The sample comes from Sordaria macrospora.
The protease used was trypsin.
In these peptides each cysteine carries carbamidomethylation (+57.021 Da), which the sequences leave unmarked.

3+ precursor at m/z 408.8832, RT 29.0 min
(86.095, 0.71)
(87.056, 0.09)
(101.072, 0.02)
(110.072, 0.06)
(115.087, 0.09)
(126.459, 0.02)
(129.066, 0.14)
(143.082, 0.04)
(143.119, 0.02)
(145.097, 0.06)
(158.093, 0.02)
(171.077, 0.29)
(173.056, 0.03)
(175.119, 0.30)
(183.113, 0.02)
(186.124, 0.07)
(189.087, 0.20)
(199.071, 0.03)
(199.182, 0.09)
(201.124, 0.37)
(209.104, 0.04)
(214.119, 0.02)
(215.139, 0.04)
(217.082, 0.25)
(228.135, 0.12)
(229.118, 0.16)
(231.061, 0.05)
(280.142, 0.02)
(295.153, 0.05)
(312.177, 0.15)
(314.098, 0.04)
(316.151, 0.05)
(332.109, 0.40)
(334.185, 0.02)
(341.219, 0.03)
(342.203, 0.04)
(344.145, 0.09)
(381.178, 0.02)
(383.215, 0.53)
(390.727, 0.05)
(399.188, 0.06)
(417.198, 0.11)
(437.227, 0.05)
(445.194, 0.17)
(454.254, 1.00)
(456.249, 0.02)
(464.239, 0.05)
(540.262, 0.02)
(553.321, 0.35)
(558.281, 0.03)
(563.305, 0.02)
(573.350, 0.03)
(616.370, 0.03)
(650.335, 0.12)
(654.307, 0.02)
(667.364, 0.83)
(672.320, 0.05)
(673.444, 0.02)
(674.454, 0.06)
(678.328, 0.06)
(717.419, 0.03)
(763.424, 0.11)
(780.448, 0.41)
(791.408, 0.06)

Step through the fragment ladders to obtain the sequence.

The precursor has m/z 408.8832 and charge 3+, which gives a neutral mass of 1223.628 Da.

Reading the y ions from the C-terminus, with water plus a proton (19.018) as the start:
y1 175.119: +156.101 = R
y2 312.177: +137.058 = H
y3 383.215: +71.038 = A
y4 454.254: +71.039 = A
y5 553.321: +99.067 = V
y6 667.364: +114.043 = N
y7 780.448: +113.084 = L/I
Beyond the last y ion, up to the whole peptide (MH+): 444.19 = residues not identified by this step

We read the b series from the N-terminus, starting from a proton (1.007):
b2 217.082: +216.075 = possibly D + T, or E + S (order not shown)
b3 332.109: +115.027 = D
b4 445.194: +113.085 = L/I
b5 558.281: +113.087 = L/I
b6 672.320: +114.039 = N

Result: {216.075}DLLNVAAHR, incomplete where a mass is shown. L = Leu or Ile.

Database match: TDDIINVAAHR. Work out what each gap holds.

216.075 Da is TD, whose residues add up to 216.075.
The whole peptide comes to 1223.626 Da, against 1223.628 measured.

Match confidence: very strong
Labelled peaks:
immonium L/I	86.095
immonium N	87.056
immonium H	110.072
AA-CO internal	115.087
AA internal	143.082
y1-NH3+	158.093
y1+	175.119
NV-CO internal	186.124
a2+	189.087
b2-H2O+	199.071
DI-CO internal	201.124
AH internal	209.104
NV internal	214.119
b2+	217.082
IN internal	228.135
DI internal	229.118
DD internal	231.061
AAH internal	280.142
y2-NH3+	295.153
y2+	312.177
b3-H2O+	314.098
b3+	332.109
y6++	334.185
IIN internal	341.219
DII internal	342.203
DDI internal	344.145
y3+	383.215
y7++	390.727
a4+	417.198
y4-NH3+	437.227
b4+	445.194
y4+	454.254
DIIN internal	456.249
b5-H2O+	540.262
y5+	553.321
b5+	558.281
y6-NH3+	650.335
b6-H2O+	654.307
y6+	667.364
b6+	672.320
y7-NH3+	763.424
y7+	780.448